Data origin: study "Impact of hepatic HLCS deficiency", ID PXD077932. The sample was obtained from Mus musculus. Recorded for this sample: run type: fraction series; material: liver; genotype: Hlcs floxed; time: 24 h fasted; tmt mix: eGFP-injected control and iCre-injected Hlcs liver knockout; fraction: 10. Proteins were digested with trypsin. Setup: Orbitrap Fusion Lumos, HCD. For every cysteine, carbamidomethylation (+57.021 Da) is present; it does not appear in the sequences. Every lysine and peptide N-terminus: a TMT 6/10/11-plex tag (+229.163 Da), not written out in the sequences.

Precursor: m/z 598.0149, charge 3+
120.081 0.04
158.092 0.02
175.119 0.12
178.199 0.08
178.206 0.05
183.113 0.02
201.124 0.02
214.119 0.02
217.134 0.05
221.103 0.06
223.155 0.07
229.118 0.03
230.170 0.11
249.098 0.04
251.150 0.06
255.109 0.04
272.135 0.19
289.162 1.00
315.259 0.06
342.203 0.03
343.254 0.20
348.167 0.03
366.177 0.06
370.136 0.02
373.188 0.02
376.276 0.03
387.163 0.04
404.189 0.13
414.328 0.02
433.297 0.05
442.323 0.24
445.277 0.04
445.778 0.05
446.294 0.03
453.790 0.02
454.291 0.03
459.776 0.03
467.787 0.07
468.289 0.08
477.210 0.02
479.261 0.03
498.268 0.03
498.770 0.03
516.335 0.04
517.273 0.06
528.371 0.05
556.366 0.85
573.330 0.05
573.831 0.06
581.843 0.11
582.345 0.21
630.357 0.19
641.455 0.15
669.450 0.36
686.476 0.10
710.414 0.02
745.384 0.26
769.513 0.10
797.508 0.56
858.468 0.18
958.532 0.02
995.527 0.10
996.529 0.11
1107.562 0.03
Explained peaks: 158.092 y1-NH3 | 175.119 y1 | 201.124 internal LD-CO | 214.119 internal VN | 223.155 internal HL-CO | 229.118 internal LD | 230.170 intact tag | 251.150 internal HL | 272.135 y2-NH3 | 289.162 y2 | 315.259 a1 | 342.203 internal LDL | 343.254 b1 | 366.177 internal HLD | 387.163 y3-NH3 | 404.189 y3 | 414.328 a2 | 442.323 b2 | 467.787 b6^2 | 468.289 b6^2 13C | 479.261 internal HLDL | 498.268 y8^2 | 498.770 y8^2 13C | 517.273 y4 | 528.371 a3 | 556.366 b3 | 573.330 b8-NH3^2 | 573.831 b8-NH3^2 13C | 581.843 b8^2 | 630.357 y5 | 641.455 a4 | 669.450 b4 | 745.384 y6 | 769.513 a5 | 797.508 b5 | 858.468 y7 | 995.527 y8 | 996.529 y8 13C
Sequences that fit:
- LVNLQHLDLLN[Deamidated]NR (confidence 99%)
Modifications: deamidation on N11; Molecular formula: C76[13C]4H135N22[15N]O23; Calculated monoisotopic mass: 1791.0206 Da; Error: +1.3 ppm; Bonds covered: 12 of 12; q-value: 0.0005; Protein's organism: Mus musculus; Precursor neutral mass: 1791.023 Da